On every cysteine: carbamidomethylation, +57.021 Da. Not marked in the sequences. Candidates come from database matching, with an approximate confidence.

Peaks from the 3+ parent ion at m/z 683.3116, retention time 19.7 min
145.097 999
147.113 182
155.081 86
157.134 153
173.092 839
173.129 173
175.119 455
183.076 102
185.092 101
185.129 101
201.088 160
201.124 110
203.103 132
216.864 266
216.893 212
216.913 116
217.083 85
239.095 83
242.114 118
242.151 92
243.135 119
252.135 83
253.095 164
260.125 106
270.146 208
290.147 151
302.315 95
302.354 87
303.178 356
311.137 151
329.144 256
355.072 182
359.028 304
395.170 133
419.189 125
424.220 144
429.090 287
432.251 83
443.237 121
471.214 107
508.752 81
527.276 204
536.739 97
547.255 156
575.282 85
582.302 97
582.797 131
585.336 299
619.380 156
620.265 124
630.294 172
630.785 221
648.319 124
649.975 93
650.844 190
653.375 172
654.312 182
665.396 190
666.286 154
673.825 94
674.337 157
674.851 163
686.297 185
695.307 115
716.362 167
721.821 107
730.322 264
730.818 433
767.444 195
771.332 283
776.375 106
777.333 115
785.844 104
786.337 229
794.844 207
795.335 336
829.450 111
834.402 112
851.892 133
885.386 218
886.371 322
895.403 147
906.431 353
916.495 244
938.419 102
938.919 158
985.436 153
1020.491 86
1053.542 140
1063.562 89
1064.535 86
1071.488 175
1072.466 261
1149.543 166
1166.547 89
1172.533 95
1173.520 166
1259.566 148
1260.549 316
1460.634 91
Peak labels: y1 +R (175.119), y2 +D (290.147), y3 +E (419.189), y4 +Q (547.255), y6 +SH (771.332), y7 +N (885.386), y9 +SV (1071.488), y10 +T (1172.533), y11 +S (1259.566), y11++ (630.294), y13++ +AE (730.322), y14++ +E (794.844), y17++ +SSI (938.419), b2 +TA (173.092), b3 +S (260.125), y5-H2O (666.286), y12-NH3++ (686.297), y13-NH3++ (721.821), y14-H2O++ (785.844), y14-NH3++ (786.337), b2-H2O (155.081), b3-H2O (242.114), b4-H2O (329.144), b13-NH3 (1260.549), a2 (145.097), int. HQE (395.170), y13++ isotope (730.818), y17++ isotope (938.919)
Call: TASSIEAESTSVNSHQEDR - almost certain
Formula: C80H130N26O37
Share of listed intensity explained: 38%
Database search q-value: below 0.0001
Precursor neutral mass: 2046.913 Da
Order taken from the database: T1-A2, S4-I5, A7-E8, S11-V12, S14-H15

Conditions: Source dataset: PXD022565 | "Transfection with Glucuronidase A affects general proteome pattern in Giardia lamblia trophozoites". This one is from Giardia duodenalis assemblage B. Recorded for this sample: strain: WBC6; material: trophozoites; genotype: wild type (untransfected); medium: modified TYI-S-33. Protein cleavage by trypsin. Mass spectrometer: Q Exactive HF. Fragmentation method: HCD.